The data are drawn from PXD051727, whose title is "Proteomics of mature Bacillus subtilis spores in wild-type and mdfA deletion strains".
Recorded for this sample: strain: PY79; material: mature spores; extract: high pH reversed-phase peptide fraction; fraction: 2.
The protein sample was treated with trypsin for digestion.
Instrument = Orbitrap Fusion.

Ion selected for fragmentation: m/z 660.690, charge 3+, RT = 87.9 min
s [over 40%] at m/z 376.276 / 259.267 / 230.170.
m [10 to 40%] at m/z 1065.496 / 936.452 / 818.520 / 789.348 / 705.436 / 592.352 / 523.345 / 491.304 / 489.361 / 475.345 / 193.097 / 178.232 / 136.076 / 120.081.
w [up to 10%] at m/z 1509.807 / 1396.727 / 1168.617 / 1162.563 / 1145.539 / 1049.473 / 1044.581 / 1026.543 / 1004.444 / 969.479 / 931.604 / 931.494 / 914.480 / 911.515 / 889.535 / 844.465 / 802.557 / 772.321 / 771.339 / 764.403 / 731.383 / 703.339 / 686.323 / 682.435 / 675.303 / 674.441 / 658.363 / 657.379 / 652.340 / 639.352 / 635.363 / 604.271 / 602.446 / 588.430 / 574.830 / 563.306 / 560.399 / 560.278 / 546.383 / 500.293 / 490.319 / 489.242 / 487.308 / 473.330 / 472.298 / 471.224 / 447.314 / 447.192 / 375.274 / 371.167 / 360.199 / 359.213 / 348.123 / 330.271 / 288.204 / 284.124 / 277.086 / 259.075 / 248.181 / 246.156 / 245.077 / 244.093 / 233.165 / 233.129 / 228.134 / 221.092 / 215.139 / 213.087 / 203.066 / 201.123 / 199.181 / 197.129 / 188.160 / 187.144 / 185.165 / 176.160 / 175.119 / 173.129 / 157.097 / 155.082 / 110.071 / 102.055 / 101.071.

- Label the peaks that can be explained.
  376.276 → y_1
230.170 → intact tag
592.352 → y_3
789.348 → b_7
136.076 → Y immonium
705.436 → y_4
491.304 → y_2
818.520 → y_5
246.156 → y_2²⁺
277.086 → b_2
447.192 → b_4
348.123 → b_3
102.055 → E immonium
675.303 → b_6
931.604 → y_6
772.321 → b_7-NH3
560.278 → b_5
213.087 → b_2-CH4SO
1049.473 → b_9
259.075 → b_2-H2O
284.124 → b_3-CH4SO
771.339 → b_7-H2O

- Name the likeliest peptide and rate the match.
  M[Oxidation]EAVLDNPYILITDK[TMT6plex]
Confidence in the match: confident, 99%
Runners-up: n/a

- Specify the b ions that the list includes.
  b2, b3, b4, b5, b6, b7 and b9.

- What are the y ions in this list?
  y1, y2, y3, y4, y5 and y6.